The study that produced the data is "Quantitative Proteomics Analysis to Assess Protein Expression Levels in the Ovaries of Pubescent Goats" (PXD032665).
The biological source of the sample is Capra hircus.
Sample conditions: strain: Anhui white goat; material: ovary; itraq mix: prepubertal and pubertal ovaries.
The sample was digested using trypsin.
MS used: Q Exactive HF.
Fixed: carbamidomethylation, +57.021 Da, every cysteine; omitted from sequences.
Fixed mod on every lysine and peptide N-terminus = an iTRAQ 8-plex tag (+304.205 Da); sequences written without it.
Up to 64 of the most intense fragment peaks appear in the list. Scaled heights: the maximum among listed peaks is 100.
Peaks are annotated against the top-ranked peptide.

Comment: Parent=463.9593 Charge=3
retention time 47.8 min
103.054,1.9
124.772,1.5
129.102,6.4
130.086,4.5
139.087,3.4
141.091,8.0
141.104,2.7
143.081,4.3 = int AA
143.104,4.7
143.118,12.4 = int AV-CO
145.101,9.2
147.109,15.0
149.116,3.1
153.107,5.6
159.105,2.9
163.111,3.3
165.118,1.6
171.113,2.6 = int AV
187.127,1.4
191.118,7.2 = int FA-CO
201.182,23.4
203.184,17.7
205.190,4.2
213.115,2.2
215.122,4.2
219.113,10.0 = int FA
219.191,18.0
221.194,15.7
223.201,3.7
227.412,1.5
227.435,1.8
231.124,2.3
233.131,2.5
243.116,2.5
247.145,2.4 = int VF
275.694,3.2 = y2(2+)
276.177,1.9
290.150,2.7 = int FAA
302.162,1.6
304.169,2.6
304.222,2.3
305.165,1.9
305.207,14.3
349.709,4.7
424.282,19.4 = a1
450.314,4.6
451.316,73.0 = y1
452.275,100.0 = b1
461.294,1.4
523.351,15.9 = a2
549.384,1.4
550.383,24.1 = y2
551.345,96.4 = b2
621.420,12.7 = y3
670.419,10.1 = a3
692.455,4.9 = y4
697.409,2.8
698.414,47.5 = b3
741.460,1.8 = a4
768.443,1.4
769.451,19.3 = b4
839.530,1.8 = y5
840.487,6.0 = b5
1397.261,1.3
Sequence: FVFAAVK, 99%
PTMs: only the fixed ones | Elemental formula: C54[13C]14H108N14[15N]2O14 | Theoretical neutral mass: 1388.8641 Da | Precursor mass error: -5.8 ppm | Intensity explained: 69% | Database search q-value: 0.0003 | Precursor neutral mass: 1388.856 Da | Stretches of unproven order: none